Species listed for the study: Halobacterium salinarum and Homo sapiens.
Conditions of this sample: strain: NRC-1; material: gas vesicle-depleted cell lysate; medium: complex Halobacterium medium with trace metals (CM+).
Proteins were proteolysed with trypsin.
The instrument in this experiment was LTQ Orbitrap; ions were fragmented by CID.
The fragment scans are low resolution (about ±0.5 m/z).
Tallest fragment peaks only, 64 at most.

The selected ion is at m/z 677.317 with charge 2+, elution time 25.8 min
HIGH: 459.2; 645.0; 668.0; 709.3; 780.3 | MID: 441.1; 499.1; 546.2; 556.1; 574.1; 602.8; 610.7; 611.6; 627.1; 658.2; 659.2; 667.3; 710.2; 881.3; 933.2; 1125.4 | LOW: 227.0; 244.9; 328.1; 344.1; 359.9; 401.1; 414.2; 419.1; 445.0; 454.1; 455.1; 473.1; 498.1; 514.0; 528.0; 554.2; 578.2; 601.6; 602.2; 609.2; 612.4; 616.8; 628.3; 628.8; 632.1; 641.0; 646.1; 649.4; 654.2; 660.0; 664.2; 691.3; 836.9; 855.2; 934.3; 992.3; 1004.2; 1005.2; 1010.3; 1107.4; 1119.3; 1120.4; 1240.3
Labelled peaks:
499.1  y4
709.3  y6
780.3  y7
881.3  y8
441.1  y8++
1010.3  y9
1125.4  y10
473.1  b4
574.1  b5
645.0  b6
855.2  b8
691.3  y6-H2O
556.1  b5-H2O
627.1  b6-H2O
445.0  a4
546.2  a5
611.6  b11++ or y11-H2O++
668.0  precursor-H2O++
628.3  b6-H2O isotope
646.1  b6 isotope
710.2  y6 isotope
Best match: LDDETAPLHDDL
How sure: strong
Other possibilities: none in contention
Mods: none | Formula: C57H88N14O24 | Calculated mass: 1352.6096 Da | Share of listed intensity explained: 58% | Organism: Halobacterium salinarum | Precursor neutral mass: 1352.619 Da | Cleavage: one end was not made by the enzyme